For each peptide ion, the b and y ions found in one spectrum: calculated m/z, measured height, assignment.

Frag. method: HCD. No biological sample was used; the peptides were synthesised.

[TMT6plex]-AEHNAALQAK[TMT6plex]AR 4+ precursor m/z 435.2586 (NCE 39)
175.1190	18	y1
246.1561	2	y2
284.1581	40	b3++
301.2073	17	b1
302.2106	3	y3++
337.7292	11	y4++
341.1795	50	b4++
376.6981	21	b5++
401.7585	22	y5++
412.2166	8	b6++
430.2499	100	b2
436.9281	1	y10+++
458.3005	40	y6++
468.7587	1	b7++
493.8191	44	y7++
529.3376	48	y8++
567.3088	26	b3
568.3065	7	b9++
586.3591	29	y9++
603.4139	1	y3
674.4510	4	y4
681.3517	2	b4
802.5096	4	y5
915.5937	1	y6

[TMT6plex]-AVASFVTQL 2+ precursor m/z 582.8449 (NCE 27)
132.1019	2	y1
260.1605	25	y2
301.2073	1	b1
361.2082	24	y3
400.2757	4	b2
460.2766	2	y4
471.3128	5	b3
558.3448	18	b4
705.4133	87	b5
804.4817	100	b6
905.5294	43	b7
1033.5880	3	b8

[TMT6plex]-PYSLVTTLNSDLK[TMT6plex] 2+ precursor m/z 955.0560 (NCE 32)
376.2757	62	y1
489.3598	100	y2
490.2863	25	b2
577.3184	38	b3
690.4024	38	b4
691.4188	38	y4
789.4708	38	b5
805.4617	12	y5
890.5185	12	b6
1120.6411	25	y8

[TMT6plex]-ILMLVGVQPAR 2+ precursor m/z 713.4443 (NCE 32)
175.1190	22	y1
343.2088	15	y3
343.2543	66	b1
456.3383	39	b2
471.2674	7	y4
570.3358	4	y5
587.3788	31	b3
627.3573	31	y6
700.4629	38	b4
726.4257	29	y7
799.5313	28	b5
839.5098	28	y8
856.5527	26	b6
955.6212	23	b7
970.5502	41	y9
1083.6343	100	y10
1251.7697	6	b10

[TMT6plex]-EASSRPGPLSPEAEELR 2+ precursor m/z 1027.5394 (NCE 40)
175.1190	100	y1
288.2030	100	y2
359.2128	49	b1
417.2456	30	y3
430.2499	29	b2
517.2819	23	b3
546.2882	5	y4
604.3140	13	b4
606.3327	5	b10++
617.3253	46	y5
719.3804	32	b12++
754.8990	9	b13++
760.4151	29	b5
769.4021	9	y14++
812.9181	5	y15++
819.4202	30	b14++
843.4207	30	y7
848.4366	22	y16++
883.9415	21	b15++
914.4893	6	b7
930.4527	19	y8
940.4836	6	b16++
1043.5367	7	y9
1140.5895	14	y10
1197.6110	13	y11
1211.6582	5	b10
1294.6637	90	y12
1437.7535	15	b12
1637.8333	6	b14
1766.8759	11	b15
1879.9598	5	b16

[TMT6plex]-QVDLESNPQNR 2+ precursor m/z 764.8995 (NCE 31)
175.1190	20	y1
358.2288	57	b1
457.2972	23	b2
514.2732	24	y4
572.3242	100	b3
685.4082	6	b4
715.3482	34	y6
814.4508	33	b5
844.3907	7	y7
901.4828	10	b6
957.4749	98	y8
1015.5258	51	b7
1072.5018	27	y9
1171.5702	49	y10
1240.6371	6	b9

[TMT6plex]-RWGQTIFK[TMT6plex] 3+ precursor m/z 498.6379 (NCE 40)
193.6393	6	b1++
262.1757	2	y2++
286.6790	1	b2++
315.1897	7	b3++
369.2416	12	y4++
376.2757	55	y1
379.2190	8	b4++
386.2713	9	b1
429.7428	21	b5++
486.2849	9	b6++
523.3442	100	y2
559.8190	5	b7++
572.3506	1	b2
629.3721	17	b3
636.4282	19	y3
737.4759	12	y4
757.4307	5	b4
858.4783	8	b5
865.5345	1	y5
922.5559	4	y6
971.5624	5	b6
1108.6353	3	y7
1118.6309	4	b7